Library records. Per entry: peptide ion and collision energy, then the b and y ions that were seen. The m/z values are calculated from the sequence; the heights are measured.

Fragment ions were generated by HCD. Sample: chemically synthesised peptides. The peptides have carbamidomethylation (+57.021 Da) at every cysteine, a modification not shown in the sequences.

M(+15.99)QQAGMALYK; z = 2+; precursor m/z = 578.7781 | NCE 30
1) 147.113;81 = y1+
2) 276.101;57 = b2+
3) 310.176;76 = y2+
4) 404.160;33 = b3+
5) 423.260;17 = y3+
6) 494.297;31 = y4+
7) 625.338;11 = y5+
8) 682.359;81 = y6+
9) 753.396;100 = y7+
10) 881.455;99 = y8+

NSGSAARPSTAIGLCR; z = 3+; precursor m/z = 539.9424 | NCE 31
1) 175.119;5 = y1+
2) 202.082;15 = b2+
3) 224.620;1 = y3++
4) 253.131;1 = y4++
5) 259.104;3 = b3+
6) 309.673;3 = y5++
7) 335.150;3 = y2+
8) 345.192;1 = y6++
9) 346.136;1 = b4+
10) 448.234;3 = y3+
11) 465.225;1 = b10++
12) 487.758;1 = y9++
13) 505.255;31 = y4+
14) 557.286;1 = b12++
15) 565.809;4 = y10++
16) 601.327;20 = y11++
17) 618.339;9 = y5+
18) 636.846;27 = y12++
19) 644.311;1 = b7+
20) 680.362;36 = y13++
21) 689.376;4 = y6+
22) 708.872;100 = y14++
23) 752.388;31 = y15++
24) 790.424;1 = y7+
25) 877.456;1 = y8+
26) 974.509;8 = y9+
27) 1000.481;2 = b11+
28) 1113.565;1 = b12+

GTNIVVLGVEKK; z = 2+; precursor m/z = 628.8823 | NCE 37
1) 147.113;25 = y1+
2) 159.076;14 = b2+
3) 273.119;83 = b3+
4) 275.208;43 = y2+
5) 386.203;31 = b4+
6) 404.250;25 = y3+
7) 485.272;12 = b5+
8) 503.319;10 = y4+
9) 560.340;49 = y5+
10) 584.340;4 = b6+
11) 673.424;59 = y6+
12) 772.493;83 = y7+
13) 871.561;100 = y8+
14) 984.645;16 = y9+
15) 1098.688;7 = y10+

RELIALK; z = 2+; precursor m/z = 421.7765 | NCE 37
1) 147.113;42 = y1+
2) 256.663;1 = b4++
3) 260.197;10 = y2+
4) 286.151;8 = b2+
5) 331.234;3 = y3+
6) 399.235;36 = b3+
7) 512.319;60 = b4+
8) 583.356;100 = b5+
9) 696.440;12 = b6+

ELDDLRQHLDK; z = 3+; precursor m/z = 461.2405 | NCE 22
1) 147.113;9 = y1+
2) 243.134;4 = b2+
3) 262.140;3 = y2+
4) 375.224;7 = y3+
5) 398.725;6 = y6++
6) 512.283;2 = y4+
7) 512.780;18 = y8++
8) 570.294;100 = y9++
9) 618.304;18 = b10++
10) 626.836;8 = y10++

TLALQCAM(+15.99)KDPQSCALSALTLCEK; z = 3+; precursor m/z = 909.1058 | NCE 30
1) 147.113;8 = y1+
2) 215.139;78 = b2+
3) 276.155;9 = y2+
4) 286.176;100 = b3+
5) 399.260;18 = b4+
6) 436.186;50 = y3+
7) 527.319;6 = b5+
8) 549.270;29 = y4+
9) 574.776;13 = b10++
10) 650.318;46 = y5+
11) 687.331;12 = b12++
12) 687.349;12 = b6+
13) 730.847;8 = b13++
14) 758.387;5 = b7+
15) 763.402;34 = y6+
16) 789.387;10 = y14++
17) 834.439;36 = y7+
18) 846.900;6 = y15++
19) 905.422;5 = b8+
20) 910.948;8 = y16++
21) 921.471;87 = y8+
22) 1019.984;6 = y18++
23) 1033.517;5 = b9+
24) 1034.555;38 = y9+
25) 1099.999;6 = y19++
26) 1105.592;23 = y10+
27) 1148.544;35 = b10+
28) 1164.029;5 = y20++
29) 1225.581;6 = b22++
30) 1265.623;12 = y11+
31) 1352.655;21 = y12+
32) 1577.766;14 = y14+

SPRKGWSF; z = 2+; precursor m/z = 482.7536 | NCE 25
1) 166.086;55 = y1+
2) 253.118;77 = y2+
3) 341.193;7 = b3+
4) 356.698;37 = b6++
5) 390.711;7 = y6++
6) 400.214;100 = b7++
7) 439.238;18 = y7++
8) 469.288;15 = b4+
9) 526.310;12 = b5+
10) 624.314;10 = y5+
11) 712.389;75 = b6+
12) 780.415;8 = y6+
13) 799.421;22 = b7+

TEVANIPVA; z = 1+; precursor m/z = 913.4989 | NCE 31
1) 189.123;5 = y2+
2) 231.098;100 = b2+
3) 286.176;91 = y3+
4) 330.166;98 = b3+
5) 399.260;14 = y4+
6) 401.203;55 = b4+
7) 515.246;70 = b5+
8) 628.330;89 = b6+
9) 725.383;2 = b7+

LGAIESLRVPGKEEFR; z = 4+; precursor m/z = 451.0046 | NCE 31
1) 171.113;18 = b2+
2) 175.119;6 = y1+
3) 226.119;3 = y3++
4) 242.150;11 = b3+
5) 322.187;13 = y2+
6) 431.725;6 = y7++
7) 451.230;45 = y3+
8) 482.928;9 = y12+++
9) 520.623;25 = y13+++
10) 544.302;8 = y14+++
11) 559.309;3 = y9++
12) 563.309;25 = y15+++
13) 580.273;6 = y4+
14) 615.851;8 = y10++
15) 659.367;56 = y11++
16) 723.889;100 = y12++
17) 765.389;3 = y6+
18) 780.431;25 = y13++
19) 862.442;6 = y7+

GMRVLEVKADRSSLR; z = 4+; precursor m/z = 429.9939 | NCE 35
1) 175.119;100 = y1+
2) 288.203;39 = y2+
3) 309.688;10 = y5++
4) 311.514;2 = y8+++
5) 344.537;6 = y9+++
6) 345.170;7 = b3+
7) 367.201;3 = y6++
8) 367.202;3 = b10+++
9) 375.235;2 = y3+
10) 402.720;35 = y7++
11) 419.236;2 = b11+++
12) 444.239;10 = b4+
13) 462.267;3 = y4+
14) 466.767;36 = y8++
15) 477.258;1 = b13+++
16) 510.302;5 = y13+++
17) 516.301;15 = y9++
18) 557.323;6 = b5+
19) 580.823;7 = y10++
20) 686.365;14 = b6+
21) 785.434;1 = b7+

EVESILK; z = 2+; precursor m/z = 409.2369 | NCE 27
1) 147.113;67 = y1+
2) 229.118;9 = b2+
3) 230.660;1 = y4++
4) 260.197;100 = y2+
5) 295.181;1 = y5++
6) 344.716;4 = y6++
7) 358.161;1 = b3+
8) 373.281;22 = y3+
9) 445.193;1 = b4+
10) 460.313;90 = y4+
11) 589.356;96 = y5+
12) 688.424;5 = y6+

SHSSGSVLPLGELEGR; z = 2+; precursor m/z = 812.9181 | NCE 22
1) 225.098;55 = b2+
2) 232.140;6 = y2+
3) 312.130;15 = b3+
4) 399.162;4 = b4+
5) 474.267;6 = y4+
6) 543.216;19 = b6+
7) 642.284;30 = b7+
8) 660.331;7 = y6+
9) 755.368;77 = b8+
10) 769.402;17 = y15++
11) 870.468;100 = y8+
12) 983.552;52 = y9+
13) 1082.620;7 = y10+
14) 1226.674;7 = y12+
15) 1313.706;8 = y13+
16) 1400.738;37 = y14+

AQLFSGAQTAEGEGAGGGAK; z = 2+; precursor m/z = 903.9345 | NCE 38
1) 147.113;10 = y1+
2) 200.103;100 = b2+
3) 218.150;7 = y2+
4) 275.171;8 = y3+
5) 313.187;28 = b3+
6) 332.193;12 = y4+
7) 389.214;31 = y5+
8) 460.251;12 = y6+
9) 460.255;12 = b4+
10) 517.273;38 = y7+
11) 646.315;13 = y8+
12) 703.337;42 = y9+
13) 832.380;17 = y10+
14) 903.417;27 = y11+
15) 1004.464;15 = y12+
16) 1203.560;5 = y14+
17) 1260.582;9 = y15+
18) 1347.614;11 = y16+
19) 1347.618;11 = b14+